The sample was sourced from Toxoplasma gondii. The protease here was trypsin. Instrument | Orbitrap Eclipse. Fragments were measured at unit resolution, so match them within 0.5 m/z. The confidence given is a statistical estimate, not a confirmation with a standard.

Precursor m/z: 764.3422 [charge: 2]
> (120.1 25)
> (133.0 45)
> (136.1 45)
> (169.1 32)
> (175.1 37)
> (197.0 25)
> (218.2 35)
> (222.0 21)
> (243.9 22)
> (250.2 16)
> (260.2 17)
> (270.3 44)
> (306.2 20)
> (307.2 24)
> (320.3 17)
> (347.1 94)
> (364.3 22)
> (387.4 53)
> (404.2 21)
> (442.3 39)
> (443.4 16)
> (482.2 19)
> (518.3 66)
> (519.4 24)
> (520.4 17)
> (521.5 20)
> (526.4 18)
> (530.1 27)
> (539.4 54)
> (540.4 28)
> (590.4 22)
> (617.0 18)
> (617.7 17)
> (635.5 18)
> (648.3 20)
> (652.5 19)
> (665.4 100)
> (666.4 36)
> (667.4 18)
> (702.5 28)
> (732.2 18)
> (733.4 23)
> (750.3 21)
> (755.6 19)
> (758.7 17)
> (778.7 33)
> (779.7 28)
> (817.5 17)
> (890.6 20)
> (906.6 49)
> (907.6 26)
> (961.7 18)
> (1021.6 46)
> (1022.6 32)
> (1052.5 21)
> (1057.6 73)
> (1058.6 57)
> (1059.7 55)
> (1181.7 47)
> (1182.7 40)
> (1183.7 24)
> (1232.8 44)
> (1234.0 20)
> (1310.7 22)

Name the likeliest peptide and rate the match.
C(cam)GEC(cam)DQIFMLVR - 99%

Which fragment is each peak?
175.1 (y1), 387.4 (y3), 518.3 (y4), 665.4 (y5), 778.7 (y6), 906.6 (y7), 1021.6 (y8), 1181.7 (y9), 1310.7 (y10), 218.2 (b2), 347.1 (b3), 750.3 (b6), 732.2 (b6-H2O), 133.0 (a1), 755.6 (precursor-H2O++), 120.1 (imm F), 519.4 (y4 13C), 666.4 (y5 13C), 907.6 (y7 13C), 1022.6 (y8 13C), 1182.7 (y9 13C)

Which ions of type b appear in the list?
b2, b3 and b6.

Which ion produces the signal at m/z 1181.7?
Ion y9 is the peak at m/z 1181.7: the last 9 residues (CDQIFMLVR), charge 1+.

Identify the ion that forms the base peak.
The peak at m/z 665.4 comes from y5, that is, the last 5 residues (FMLVR), charge 1+.

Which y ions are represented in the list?
y1, y3, y4, y5, y6, y7, y8, y9 and y10.